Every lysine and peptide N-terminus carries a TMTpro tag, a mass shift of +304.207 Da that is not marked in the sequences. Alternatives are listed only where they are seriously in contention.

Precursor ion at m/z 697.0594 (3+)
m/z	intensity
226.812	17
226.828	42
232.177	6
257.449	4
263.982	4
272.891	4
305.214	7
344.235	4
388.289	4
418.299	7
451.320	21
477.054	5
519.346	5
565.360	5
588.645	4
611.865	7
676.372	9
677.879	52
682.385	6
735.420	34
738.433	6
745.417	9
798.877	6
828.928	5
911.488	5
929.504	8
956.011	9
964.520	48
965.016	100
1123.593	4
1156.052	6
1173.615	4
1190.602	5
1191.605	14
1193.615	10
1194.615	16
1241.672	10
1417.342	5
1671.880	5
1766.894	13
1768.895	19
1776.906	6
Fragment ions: 451.32 y1 +K, 738.43 y4 +SEA, 1241.67 y9, 677.88 y10^2 +I, 1671.88 y13 +TTD, 418.30 b1 +L, 519.35 b2 +T, 735.42 b4 +TD, 305.21 intact tag
Proposed peptide: LTTDIGPVIDSEAK and a sodium ion in place of a proton (+21.982 Da), position not fixed by the fragments [0.40]
Neutral mass: 2088.156 Da

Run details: Protease for the digest: trypsin. Instrument for these spectra: Orbitrap Fusion Lumos.